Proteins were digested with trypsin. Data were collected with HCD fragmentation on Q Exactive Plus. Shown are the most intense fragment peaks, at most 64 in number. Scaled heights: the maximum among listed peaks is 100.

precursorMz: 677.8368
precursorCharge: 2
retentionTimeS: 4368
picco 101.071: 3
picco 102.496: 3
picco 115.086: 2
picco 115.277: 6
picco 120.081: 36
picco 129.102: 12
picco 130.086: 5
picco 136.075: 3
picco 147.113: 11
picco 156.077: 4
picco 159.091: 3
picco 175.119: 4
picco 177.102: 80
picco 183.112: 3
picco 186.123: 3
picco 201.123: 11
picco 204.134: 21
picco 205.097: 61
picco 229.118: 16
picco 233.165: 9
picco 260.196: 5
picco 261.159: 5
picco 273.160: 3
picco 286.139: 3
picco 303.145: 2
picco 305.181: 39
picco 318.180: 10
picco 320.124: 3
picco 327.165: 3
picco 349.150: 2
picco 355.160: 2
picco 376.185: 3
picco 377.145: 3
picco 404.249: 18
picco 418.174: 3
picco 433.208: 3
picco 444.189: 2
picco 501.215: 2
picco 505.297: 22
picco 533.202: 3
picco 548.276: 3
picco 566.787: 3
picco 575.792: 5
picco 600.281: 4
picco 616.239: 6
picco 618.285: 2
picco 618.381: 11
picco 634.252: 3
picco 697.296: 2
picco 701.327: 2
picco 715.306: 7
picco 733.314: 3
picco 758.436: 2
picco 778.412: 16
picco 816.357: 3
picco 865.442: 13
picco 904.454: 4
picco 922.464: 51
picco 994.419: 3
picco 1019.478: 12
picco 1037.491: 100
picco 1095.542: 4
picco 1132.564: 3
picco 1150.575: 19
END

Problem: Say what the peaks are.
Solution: 147.113 y1 | 204.134 y2 | 305.181 y3 | 404.249 y4 | 505.297 y5 | 618.381 y6 | 778.412 y7 | 865.442 y8 | 922.464 y9 | 1037.491 y10 | 1150.575 y11 | 575.792 y11 2+ | 205.097 b2 | 318.180 b3 | 433.208 b4 | 129.102 y1-H2O | 130.086 y1-NH3 | 186.123 y2-H2O | 904.454 y9-H2O | 1019.478 y10-H2O | 1132.564 y11-H2O | 566.787 y11-H2O 2+ | 177.102 a2 | 183.112 internal TV-H2O | 201.123 internal TV | 229.118 internal ID | 233.165 internal FI-CO | 261.159 internal FI | 286.139 internal IDG | 376.185 internal FID | 418.174 internal GSC[Carbamidomethyl]L | 120.081 F immonium

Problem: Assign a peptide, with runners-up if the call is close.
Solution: GFIDGSC[Carbamidomethyl]LTVTGK
Confidence: 0.99

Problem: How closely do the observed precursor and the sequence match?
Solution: The mass error is -0.6 ppm, as the calculated m/z is 677.8372.

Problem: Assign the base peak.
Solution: m/z 1037.491 is assigned as y10, that is, the last 10 residues (DGSCLTVTGK), charge 1+.

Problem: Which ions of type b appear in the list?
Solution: b2, b3 and b4.

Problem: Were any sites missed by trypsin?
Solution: None present.